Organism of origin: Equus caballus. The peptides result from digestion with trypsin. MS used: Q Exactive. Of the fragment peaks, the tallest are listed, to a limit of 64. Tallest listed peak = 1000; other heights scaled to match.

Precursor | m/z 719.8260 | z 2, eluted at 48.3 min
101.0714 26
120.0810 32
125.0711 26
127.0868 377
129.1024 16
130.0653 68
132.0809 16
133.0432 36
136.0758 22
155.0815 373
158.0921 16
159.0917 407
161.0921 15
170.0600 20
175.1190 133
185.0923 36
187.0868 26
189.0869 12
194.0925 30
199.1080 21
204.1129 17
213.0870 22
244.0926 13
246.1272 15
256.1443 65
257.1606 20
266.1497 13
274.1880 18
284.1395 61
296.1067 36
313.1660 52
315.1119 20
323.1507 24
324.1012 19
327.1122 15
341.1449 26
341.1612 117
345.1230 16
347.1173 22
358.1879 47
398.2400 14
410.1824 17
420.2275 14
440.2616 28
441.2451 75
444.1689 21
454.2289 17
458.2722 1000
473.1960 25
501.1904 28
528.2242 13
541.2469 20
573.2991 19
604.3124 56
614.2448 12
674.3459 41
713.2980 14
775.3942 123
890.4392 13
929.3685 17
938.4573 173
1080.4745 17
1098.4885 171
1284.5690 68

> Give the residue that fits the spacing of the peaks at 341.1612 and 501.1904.
That is a gap of 160.0292, so it matches cysteine (C) with carbamidomethylation (residue mass 160.0306).

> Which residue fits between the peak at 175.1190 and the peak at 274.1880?
That is a gap of 99.0690, so it matches valine (V) (residue mass 99.0684).

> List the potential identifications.
GPWC(+57.02)YTTDPSVR
Certainty: secure

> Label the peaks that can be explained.
- y1, 175.1190
- y2, 274.1880
- y4, 458.2722
- y5, 573.2991
- y6, 674.3459
- y7, 775.3942
- y8, 938.4573
- y9, 1098.4885
- y10, 1284.5690
- b2, 155.0815
- b3, 341.1612
- b4, 501.1904
- y1-NH3, 158.0921
- y2-NH3, 257.1606
- y4-H2O, 440.2616
- y4-NH3, 441.2451
- y9-H2O, 1080.4745
- b3-H2O, 323.1507
- a2, 127.0868
- a3, 313.1660
- a4, 473.1960
- internal PS, 185.0923
- internal DP, 213.0870
- internal PW-CO, 256.1443
- internal PW, 284.1395
- internal C(+57.02)Y-CO, 296.1067
- internal C(+57.02)Y, 324.1012
- internal WC(+57.02), 347.1173
- internal PWC(+57.02), 444.1689
- immonium C(cam), 133.0432
- immonium Y, 136.0758
- immonium W, 159.0917

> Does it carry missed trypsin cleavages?
Missed cleavages: none.

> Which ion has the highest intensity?
Ion: y4. m/z: 458.2722. Corresponds to the last 4 residues (PSVR), charge 1+.

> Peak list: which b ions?
b2, b3 and b4.

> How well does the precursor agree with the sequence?
We calculate m/z 719.8246, so the error is +1.9 ppm.